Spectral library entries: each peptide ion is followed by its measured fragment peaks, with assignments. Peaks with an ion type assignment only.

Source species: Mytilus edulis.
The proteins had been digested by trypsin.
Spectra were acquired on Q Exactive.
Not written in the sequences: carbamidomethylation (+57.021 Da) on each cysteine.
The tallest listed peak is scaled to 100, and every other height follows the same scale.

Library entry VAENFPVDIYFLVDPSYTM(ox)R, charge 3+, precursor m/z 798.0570
706.350 = 100 "y6-CH4SO" | 770.348 = 48 "y6" | 821.372 = 19 "y7-CH4SO" |
985.485 = 18 "b9" | 312.154 = 18 "int PVD" | 920.442 = 17 "y8-CH4SO" |
885.377 = 15 "y7" | 984.439 = 11 "y8" | 872.402 = 11 "b8" |
561.263 = 10 "b5" | 609.296 = 7 "y5-CH4SO" | 425.239 = 7 "int PVDI" |
385.677 = 7 "y6^2+" | 673.300 = 7 "y5" | 588.298 = 6 "int PVDIY" |
968.469 = 6 "b9-NH3" | 1180.595 = 6 "y10-CH4SO" | 1148.569 = 5 "b10" |
171.112 = 5 "b2" | 1097.518 = 5 "y9" | 586.263 = 3 "y4" |
175.118 = 3 "y1" | 735.369 = 3 "int PVDIYF" | 328.185 = 3 "int VDI"
Confidence in the match: very strong, 99%